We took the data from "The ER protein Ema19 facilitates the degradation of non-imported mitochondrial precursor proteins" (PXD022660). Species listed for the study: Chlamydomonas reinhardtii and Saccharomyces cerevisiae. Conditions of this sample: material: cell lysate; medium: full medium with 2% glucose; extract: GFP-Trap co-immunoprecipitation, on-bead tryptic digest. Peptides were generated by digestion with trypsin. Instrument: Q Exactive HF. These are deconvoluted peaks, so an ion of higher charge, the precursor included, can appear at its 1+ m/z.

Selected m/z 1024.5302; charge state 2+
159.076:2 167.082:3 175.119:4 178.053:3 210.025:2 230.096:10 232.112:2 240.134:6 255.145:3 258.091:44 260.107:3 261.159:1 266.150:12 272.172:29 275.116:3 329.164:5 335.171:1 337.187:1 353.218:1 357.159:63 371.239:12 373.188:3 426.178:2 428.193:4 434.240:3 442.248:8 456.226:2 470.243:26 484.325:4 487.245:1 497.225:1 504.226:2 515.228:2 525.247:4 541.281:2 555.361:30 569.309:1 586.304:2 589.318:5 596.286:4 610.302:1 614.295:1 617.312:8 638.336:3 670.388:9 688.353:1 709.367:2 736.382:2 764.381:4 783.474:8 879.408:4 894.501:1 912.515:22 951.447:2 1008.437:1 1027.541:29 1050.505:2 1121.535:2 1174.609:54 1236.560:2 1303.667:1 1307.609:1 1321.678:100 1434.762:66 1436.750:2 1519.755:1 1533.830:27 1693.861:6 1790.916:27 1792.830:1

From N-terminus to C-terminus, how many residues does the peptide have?
Peptide length = 18 residues.

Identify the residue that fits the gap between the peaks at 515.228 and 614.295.
For a gap of 99.067, the match is valine (V), with residue mass 99.068.

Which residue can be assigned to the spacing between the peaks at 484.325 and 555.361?
Difference 71.036, in line with alanine (A) (residue mass 71.037).

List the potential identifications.
ASVPC(cam)VIFFDELDALVPR
Match probability: 99%

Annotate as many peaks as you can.
1321.68 [y11] | 1434.76 [y12] | 357.16 [int VPC(cam)] | 1174.61 [y10] | 258.09 [int PC(cam)] | 555.36 [y5] | 272.17 [y2] | 1027.54 [y9] | 1790.92 [y15] | 1533.83 [y13] | 470.24 [int PC(cam)VI] | 912.52 [y8] | 371.24 [y3] | 230.10 [int PC(cam)-CO] | 670.39 [y6] | 617.31 [int PC(cam)VIF] | 783.47 [y7] | 240.13 [b3-H2O] | 1693.86 [y14] | 175.12 [y1] | 596.29 [b6-H2O] | 764.38 [int PC(cam)VIFF] | 484.33 [y4] | 260.11 [int C(cam)V] | 373.19 [int C(cam)VI] | 255.15 [y2-NH3] | 456.23 [int VPC(cam)V] | 515.23 [b5] | 709.37 [b7-H2O] | 232.11 [int C(cam)V-CO] | 586.30 [a6] | 159.08 [b2] | 614.30 [b6] | 894.50 [y8-H2O] | 1303.67 [y11-H2O] | 337.19 [b4-H2O] | 261.16 [int IF]

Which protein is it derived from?
Ribosome biogenesis ATPase RIX7 (RIX7, Q07844, Saccharomyces cerevisiae), residues 624 to 641.

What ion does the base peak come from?
Assignment for m/z 1321.678: y11, i.e. the last 11 residues (FFDELDALVPR), charge 1+.

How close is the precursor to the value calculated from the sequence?
The computed m/z is 1024.5297; the error is therefore +0.5 ppm.